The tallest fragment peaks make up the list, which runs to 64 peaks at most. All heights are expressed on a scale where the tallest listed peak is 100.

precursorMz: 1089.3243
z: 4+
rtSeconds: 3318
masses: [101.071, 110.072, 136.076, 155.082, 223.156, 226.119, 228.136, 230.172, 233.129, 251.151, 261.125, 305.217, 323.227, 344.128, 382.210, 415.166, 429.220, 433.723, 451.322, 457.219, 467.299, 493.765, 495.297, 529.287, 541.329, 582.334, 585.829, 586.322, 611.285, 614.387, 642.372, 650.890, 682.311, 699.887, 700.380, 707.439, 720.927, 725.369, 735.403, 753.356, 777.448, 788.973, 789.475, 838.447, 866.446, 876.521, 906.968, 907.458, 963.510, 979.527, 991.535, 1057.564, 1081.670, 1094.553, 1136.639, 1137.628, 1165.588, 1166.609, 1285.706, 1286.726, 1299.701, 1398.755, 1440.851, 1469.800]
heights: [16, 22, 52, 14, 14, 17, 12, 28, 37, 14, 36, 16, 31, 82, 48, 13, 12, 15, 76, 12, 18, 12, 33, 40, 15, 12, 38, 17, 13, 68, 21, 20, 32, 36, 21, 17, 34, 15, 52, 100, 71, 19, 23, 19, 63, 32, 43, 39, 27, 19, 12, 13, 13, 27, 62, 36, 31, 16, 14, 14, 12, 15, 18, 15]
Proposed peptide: [TMTpro]-HLDSSAAAIIDAPMDIPGLNLSQQEYYPYVYYK[TMTpro] (0.90)
Monoisotopic mass: 4353.2165 Da
Share of listed intensity explained: 51%
Cleavages seen: 15 of 32
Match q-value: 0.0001
Organism: Mus musculus
Measured neutral mass: 4353.268 Da
Order not fixed by the main ion series: H1-A7, P13-D15, G18-Y26, P28-Y29
Peak identities: Q immonium 101.071, H immonium 110.072, Y immonium 136.076, whole tag 305.217, int PMD 344.128, int PGLN 382.210, int DAPM 415.166, y1+ 451.322, b7++ 493.765, int PGLNL 495.297, b8++ 529.287, b9++ 585.829, int PMDIPG 611.285, y2+ 614.387, b10++ 642.372, b11++ 699.887, b12++ 735.403, y3+ 777.448, y4+ 876.521, b15++ 906.968, b16++ 963.510, b8+ 1057.564, y6+ 1136.639, y16++ 1166.609, y7+ 1299.701, b11+ 1398.755, b12+ 1469.800

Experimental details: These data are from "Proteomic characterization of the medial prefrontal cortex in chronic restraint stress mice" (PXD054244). In terms of species, the sample is from Mus musculus. Conditions of this sample: material: medial prefrontal cortex. For digestion, trypsin was used. The measurements were made on Orbitrap Fusion Lumos.